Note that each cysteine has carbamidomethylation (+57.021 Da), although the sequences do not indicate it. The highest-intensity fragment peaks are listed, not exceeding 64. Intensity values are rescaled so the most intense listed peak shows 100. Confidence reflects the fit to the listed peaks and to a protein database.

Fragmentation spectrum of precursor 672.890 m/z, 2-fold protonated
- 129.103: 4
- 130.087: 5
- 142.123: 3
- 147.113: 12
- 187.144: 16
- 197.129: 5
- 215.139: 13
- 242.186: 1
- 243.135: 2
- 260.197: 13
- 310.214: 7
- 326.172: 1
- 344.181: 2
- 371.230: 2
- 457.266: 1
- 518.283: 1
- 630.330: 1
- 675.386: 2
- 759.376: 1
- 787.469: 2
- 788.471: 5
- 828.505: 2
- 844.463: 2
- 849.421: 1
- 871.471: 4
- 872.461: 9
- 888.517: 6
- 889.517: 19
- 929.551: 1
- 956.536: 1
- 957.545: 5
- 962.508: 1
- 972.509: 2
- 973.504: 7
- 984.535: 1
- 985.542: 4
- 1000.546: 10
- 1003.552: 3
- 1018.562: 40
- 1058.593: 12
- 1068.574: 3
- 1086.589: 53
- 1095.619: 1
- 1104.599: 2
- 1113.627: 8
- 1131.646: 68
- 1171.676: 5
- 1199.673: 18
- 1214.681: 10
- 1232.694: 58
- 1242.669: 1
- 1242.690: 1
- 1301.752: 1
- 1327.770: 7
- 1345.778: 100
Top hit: ITLETLREEIK
Chance of being right: 99%
PTMs: none | Chemical formula: C59H105N15O20 | Matched intensity: 18% | Bonds covered: 7 of 10 | Protein: S-adenosylmethionine synthase (LOC113500928, A0A7E5WAK9)
Peak identities: 129.103 (y1-H2O); 130.087 (y1-NH3); 147.113 (y1); 187.144 (a2); 197.129 (b2-H2O); 215.139 (b2); 242.186 (y2-H2O); 260.197 (y2); 310.214 (b3-H2O); 326.172 (internal-TLE-H2O); 344.181 (internal-TLE); 371.230 (y3-H2O); 457.266 (b4); 518.283 (y4); 787.469 (y6); 888.517 (y7); 956.536 (b8); 1113.627 (y9-NH3)

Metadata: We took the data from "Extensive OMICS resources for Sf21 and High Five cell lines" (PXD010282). Organisms in this study: Spodoptera frugiperda and Trichoplusia ni. The sample: strain: High Five; material: cells; extract: tryptic peptides, high pH reversed-phase prefractionated; method: MaxQuant Andromeda peak list, HCD FTMS. The protease used was trypsin. Where isotope peaks gave a fragment's charge, it was converted to its singly charged m/z.